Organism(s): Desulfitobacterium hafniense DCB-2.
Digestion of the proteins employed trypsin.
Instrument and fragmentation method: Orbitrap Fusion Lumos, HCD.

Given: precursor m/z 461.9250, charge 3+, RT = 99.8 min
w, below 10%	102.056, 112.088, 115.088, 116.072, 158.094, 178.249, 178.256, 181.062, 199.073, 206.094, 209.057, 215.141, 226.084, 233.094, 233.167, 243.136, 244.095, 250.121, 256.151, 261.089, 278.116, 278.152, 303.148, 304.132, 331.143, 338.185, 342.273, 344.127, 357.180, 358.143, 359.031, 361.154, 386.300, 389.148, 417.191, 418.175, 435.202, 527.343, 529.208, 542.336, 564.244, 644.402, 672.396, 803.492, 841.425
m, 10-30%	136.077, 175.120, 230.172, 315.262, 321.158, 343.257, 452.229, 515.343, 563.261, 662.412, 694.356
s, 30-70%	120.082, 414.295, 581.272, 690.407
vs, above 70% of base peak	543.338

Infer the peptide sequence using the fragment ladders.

The neutral mass of the precursor (m/z 461.9250, 3+) is 1382.753 Da.

y series, reading in from the C-terminus, initial value water plus a proton (19.018):
y1 175.120: +156.102 = R
y2 338.185: +163.065 = Y
y3 452.229: +114.044 = N
y4 581.272: +129.043 = E
y5 694.356: +113.084 = L/I
y6 841.425: +147.069 = F
Final y -> MH+: 542.34 = an open gap

The b ladder begins at 1.007 (a proton) and is read from the N-terminus:
b1 343.257: +342.250 = L/I with the terminal +229.16
b2 414.295: +71.038 = A
b3 543.338: +129.043 = E
b4 690.407: +147.069 = F
b5 803.492: +113.085 = L/I

The peptide in the match is [TMT6plex]-IAEFIENYR, at 1382.740 Da by calculation. The ladders do not distinguish L from I.

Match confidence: 99%
Identified fragments: y1 = 175.120 | y2 = 338.185 | y3 = 452.229 | y4 = 581.272 | y5 = 694.356 | y6 = 841.425 | b1 = 343.257 | b2 = 414.295 | b3 = 543.338 | b4 = 690.407 | b5 = 803.492 | y1-NH3 = 158.094 | y2-NH3 = 321.158 | y3-NH3 = 435.202 | y4-H2O = 563.261 | y4-NH3 = 564.244 | b4-H2O = 672.396 | a1 = 315.262 | a2 = 386.300 | a3 = 515.343 | a4 = 662.412 | internal IE-CO = 215.141 | internal EN-H2O = 226.084 | internal IE = 243.136 | internal EN = 244.095 | internal NY-CO = 250.121 | internal NY = 278.116 | internal IEN = 357.180 | immonium E = 102.056 | immonium R-NH3 = 112.088 | immonium F = 120.082 | immonium Y = 136.077 | tag ion = 230.172